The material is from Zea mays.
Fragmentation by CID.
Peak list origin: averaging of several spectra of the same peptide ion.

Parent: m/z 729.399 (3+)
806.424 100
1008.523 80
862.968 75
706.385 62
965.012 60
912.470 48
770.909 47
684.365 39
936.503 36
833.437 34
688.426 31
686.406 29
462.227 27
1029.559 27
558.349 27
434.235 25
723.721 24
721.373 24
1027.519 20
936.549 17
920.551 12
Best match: GISGFLAESSLTSHLQALNLK - near certain
Modified residues: none
Molecular formula: C97H160N26O31
Theoretical neutral mass: 2185.1743 Da
Order not shown by the fragments: G1-I2, S9-S13, H14-L15, A17-K21
Marked peaks:
434.24  a5
462.23  b5
558.35  y5
686.41  y6
706.39  y13^2+
723.72  prec-17^3+
770.91  y14^2+
806.42  y15^2+
862.97  y16^2+
936.50  y17^2+
936.55  y8
965.01  y18^2+
1008.52  y19^2+